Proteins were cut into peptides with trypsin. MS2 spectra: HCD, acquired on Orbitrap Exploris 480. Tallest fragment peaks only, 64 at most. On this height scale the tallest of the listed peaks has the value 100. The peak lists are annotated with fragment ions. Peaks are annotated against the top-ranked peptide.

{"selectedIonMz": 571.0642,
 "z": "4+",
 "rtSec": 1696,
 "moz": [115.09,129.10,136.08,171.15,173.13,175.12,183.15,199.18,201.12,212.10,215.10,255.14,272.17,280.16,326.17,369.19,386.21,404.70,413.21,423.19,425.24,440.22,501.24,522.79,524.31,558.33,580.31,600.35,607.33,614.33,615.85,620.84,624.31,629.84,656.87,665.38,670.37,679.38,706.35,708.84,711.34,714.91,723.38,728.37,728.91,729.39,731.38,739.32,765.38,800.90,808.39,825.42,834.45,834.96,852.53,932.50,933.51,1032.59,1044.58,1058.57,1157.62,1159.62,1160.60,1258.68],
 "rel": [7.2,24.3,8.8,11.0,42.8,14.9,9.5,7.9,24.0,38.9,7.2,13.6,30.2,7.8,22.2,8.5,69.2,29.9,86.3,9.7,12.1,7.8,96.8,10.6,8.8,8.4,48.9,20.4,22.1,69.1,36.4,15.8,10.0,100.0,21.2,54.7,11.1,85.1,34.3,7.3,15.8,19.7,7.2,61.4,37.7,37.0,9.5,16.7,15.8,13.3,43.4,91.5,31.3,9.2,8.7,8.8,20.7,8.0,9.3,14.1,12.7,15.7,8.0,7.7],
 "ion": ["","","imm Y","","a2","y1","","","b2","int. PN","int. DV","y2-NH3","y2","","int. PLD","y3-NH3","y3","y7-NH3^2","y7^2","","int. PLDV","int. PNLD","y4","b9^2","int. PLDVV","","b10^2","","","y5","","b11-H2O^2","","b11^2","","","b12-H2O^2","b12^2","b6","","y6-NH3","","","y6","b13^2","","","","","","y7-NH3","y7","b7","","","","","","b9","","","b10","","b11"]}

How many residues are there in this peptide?
It has 20 residues.

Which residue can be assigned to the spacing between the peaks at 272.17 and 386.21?
Observed difference: 114.04. Matching residue: asparagine (N). Residue mass: 114.04.

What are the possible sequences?
TVYRADKPLDVVVPNLDNPR (confidence 99%)

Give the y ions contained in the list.
y1, y2, y3, y4, y5, y6 and y7.